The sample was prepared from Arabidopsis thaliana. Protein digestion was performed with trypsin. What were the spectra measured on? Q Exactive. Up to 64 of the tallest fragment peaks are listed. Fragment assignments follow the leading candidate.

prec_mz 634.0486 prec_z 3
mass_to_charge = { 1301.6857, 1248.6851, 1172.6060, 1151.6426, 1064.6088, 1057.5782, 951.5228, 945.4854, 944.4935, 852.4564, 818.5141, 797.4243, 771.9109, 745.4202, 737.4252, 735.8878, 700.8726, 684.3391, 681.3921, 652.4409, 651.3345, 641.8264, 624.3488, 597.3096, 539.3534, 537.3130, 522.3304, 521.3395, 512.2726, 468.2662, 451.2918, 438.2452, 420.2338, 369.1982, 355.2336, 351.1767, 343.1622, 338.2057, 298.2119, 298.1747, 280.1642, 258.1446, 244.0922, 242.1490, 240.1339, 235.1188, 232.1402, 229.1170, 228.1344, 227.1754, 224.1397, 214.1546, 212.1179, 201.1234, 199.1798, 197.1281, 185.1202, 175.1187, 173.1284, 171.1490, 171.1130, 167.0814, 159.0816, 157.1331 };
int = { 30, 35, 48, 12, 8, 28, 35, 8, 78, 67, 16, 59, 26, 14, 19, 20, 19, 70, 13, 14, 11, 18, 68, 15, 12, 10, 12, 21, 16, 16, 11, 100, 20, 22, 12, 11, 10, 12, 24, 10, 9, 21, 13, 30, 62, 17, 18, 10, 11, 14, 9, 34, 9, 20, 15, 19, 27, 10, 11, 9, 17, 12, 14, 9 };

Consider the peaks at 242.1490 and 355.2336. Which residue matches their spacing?
The gap amounts to 113.0846; the matching residue is leucine or isoleucine (L/I) at residue mass 113.0841.

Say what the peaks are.
ion	m/z
y_4	438.2452
y_5	537.3130
y_6	624.3488
y_7	737.4252
y_8	852.4564
y_9	951.5228
y_10	1064.6088
y_11	1151.6426
y_12	1248.6851
y_13++	681.3921
b_2	242.1490
b_3	355.2336
b_5	539.3534
b_6	652.4409
y_4-H2O	420.2338
b_2-H2O	224.1397
b_3-NH3	338.2057
b_4-NH3	451.2918
b_5-H2O	521.3395
b_5-NH3	522.3304
b_8-H2O	818.5141
a_2	214.1546
int(LPS-H2O)	280.1642
int(LPS)	298.1747
int(LLA)	298.2119
int(PSLVD)	512.2726

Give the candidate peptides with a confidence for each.
QILLALPSLVDISVPHGK
Probability correct: 99%
Probable co-eluting peptide: GTVVAAVQDLFISEVHGR [z=3] - y_1 175.1187, y_2 232.1402, b_3 258.1446, y_3 369.1982, y_4 468.2662, y_5 597.3096, y_6 684.3391, y_7 797.4243, y_8 944.4935, y_9 1057.5782, y_10 1172.6060